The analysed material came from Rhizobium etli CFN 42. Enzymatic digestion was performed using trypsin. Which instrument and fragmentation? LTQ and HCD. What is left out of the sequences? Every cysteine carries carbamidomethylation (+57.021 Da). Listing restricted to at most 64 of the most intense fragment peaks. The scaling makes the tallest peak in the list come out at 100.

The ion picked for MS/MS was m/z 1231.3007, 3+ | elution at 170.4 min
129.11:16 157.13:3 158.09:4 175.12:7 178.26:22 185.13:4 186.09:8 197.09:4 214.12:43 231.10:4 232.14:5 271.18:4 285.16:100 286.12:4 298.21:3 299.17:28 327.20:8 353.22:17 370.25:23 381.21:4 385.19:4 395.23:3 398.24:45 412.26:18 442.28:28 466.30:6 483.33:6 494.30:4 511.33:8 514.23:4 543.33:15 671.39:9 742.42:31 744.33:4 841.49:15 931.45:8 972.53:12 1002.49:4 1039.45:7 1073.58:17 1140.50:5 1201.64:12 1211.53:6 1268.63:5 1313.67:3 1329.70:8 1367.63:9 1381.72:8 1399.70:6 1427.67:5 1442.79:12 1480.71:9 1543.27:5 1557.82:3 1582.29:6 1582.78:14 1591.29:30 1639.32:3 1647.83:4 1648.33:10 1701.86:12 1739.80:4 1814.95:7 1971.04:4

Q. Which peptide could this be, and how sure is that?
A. VNAILPGMVETEGTHTAGVIGSDLQQTMVAQTPLGR 99%

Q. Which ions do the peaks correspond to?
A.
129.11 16 none
157.13 3 internal-AI-CO
158.09 4 y1-NH3
175.12 7 y1
178.26 22 none
185.13 4 internal-AI
186.09 8 internal-NA
197.09 4 b2-NH3
214.12 43 b2
231.10 4 internal-ET
232.14 5 y2
271.18 4 none
285.16 100 b3
286.12 4 internal-PGM
298.21 3 internal-AIL
299.17 28 internal-NAI
327.20 8 internal-GVIG
353.22 17 none
370.25 23 a4
381.21 4 b4-NH3
385.19 4 internal-PGMV
395.23 3 none
398.24 45 b4
412.26 18 internal-NAIL
442.28 28 y4
466.30 6 none
483.33 6 a5
494.30 4 b5-NH3
511.33 8 b5
514.23 4 internal-PGMVE
543.33 15 y5
671.39 9 y6
742.42 31 y7
744.33 4 none
841.49 15 y8
931.45 8 none
972.53 12 y9
1002.49 4 none
1039.45 7 none
1073.58 17 y10
1140.50 5 none
1201.64 12 y11
1211.53 6 none
1268.63 5 none
1313.67 3 none
1329.70 8 y12
1367.63 9 none
1381.72 8 none
1399.70 6 none
1427.67 5 none
1442.79 12 y13
1480.71 9 none
1543.27 5 none
1557.82 3 y14
1582.29 6 y31-H2O++
1582.78 14 y31-NH3++
1591.29 30 y31++
1639.32 3 y32-NH3++
1647.83 4 y32++
1648.33 10 y32++ iso1
1701.86 12 y16
1739.80 4 none
1814.95 7 y17
1971.04 4 y19

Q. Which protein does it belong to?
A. Probable 3-oxoacyl-[acyl-carrier protein] reductase protein (RHE_CH01047, Q2KBD0), residues 154 to 189.